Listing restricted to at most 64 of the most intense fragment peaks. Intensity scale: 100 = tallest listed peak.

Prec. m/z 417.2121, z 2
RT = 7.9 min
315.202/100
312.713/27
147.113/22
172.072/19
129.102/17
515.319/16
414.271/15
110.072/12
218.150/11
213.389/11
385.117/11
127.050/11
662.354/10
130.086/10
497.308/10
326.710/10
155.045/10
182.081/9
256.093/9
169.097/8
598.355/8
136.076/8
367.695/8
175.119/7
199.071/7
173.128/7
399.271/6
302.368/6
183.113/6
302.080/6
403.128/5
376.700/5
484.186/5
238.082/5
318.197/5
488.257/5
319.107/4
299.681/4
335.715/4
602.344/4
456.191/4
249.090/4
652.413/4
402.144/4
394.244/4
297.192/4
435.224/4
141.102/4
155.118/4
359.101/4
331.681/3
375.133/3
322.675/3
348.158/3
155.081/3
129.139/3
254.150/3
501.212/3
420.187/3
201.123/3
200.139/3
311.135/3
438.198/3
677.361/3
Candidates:
1) GNM(+15.99)TVPAK: 0.99
PTMs: oxidation on M3
Chemical formula: C34H60N10O12S
Calculated mass: 832.4113 Da
Matched intensity: 57%
Bonds covered: 6 of 7
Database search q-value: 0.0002
Peptide ends: one end was not made by the enzyme
Fragment ions: 129.102 y1-H2O; 130.086 y1-NH3; 141.102 int. PA-CO; 147.113 y1; 155.045 b2-NH3; 169.097 int. PA; 172.072 b2; 200.139 y2-H2O; 201.123 y2-NH3; 218.150 y2; 249.090 int. M(+15.99)T; 297.192 y3-H2O; 299.681 y6-CH4SO++; 302.080 b3-NH3; 315.202 y3; 319.107 b3; 322.675 y6-H2O++; 331.681 y6++; 348.158 int. M(+15.99)TV; 402.144 b4-H2O; 403.128 b4-NH3; 414.271 y4; 497.308 y5-H2O; 501.212 b5-H2O; 515.319 y5; 598.355 y6-CH4SO; 662.354 y6

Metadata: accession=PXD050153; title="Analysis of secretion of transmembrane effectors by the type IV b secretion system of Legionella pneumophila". The analysed material came from Legionella pneumophila. Digestion protease: trypsin. How were the spectra acquired? On Q Exactive, using HCD.